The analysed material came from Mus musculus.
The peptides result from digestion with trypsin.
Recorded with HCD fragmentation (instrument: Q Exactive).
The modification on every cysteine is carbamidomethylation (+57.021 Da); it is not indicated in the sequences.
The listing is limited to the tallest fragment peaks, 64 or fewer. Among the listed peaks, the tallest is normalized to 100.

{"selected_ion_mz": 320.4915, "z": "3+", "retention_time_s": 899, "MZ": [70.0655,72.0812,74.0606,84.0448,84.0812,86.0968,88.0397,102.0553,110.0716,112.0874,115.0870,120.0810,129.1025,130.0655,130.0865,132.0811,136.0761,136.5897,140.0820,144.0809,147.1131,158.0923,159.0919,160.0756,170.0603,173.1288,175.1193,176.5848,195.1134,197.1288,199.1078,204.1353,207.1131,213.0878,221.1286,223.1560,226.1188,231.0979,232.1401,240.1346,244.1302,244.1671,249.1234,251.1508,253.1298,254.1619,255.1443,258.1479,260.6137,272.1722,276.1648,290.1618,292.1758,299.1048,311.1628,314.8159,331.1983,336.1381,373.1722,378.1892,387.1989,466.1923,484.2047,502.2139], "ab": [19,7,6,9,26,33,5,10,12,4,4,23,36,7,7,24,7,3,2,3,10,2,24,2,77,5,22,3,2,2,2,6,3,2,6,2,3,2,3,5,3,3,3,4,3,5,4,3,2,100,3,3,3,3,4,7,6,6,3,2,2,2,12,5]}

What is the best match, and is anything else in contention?
  WEEKDPR: 0.99

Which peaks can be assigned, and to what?
  175.1193 y1+
  272.1722 y2+
  136.5897 y2++
  387.1989 y3+
  258.1479 y4++
  158.0923 y1-NH3+
  254.1619 y2-H2O+
  255.1443 y2-NH3+
  378.1892 y6-H2O++
  336.1381 b5-NH3++
  314.8159 prec-NH3+++
  373.1722 internal EKD
  502.2139 internal EEKD
  70.0655 P immonium
  84.0448 E-H2O immonium
  84.0812 K-NH3 immonium
  88.0397 D immonium
  102.0553 E immonium
  112.0874 R-NH3 immonium
  159.0919 W immonium

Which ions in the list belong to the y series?
y1, y2, y3 and y4.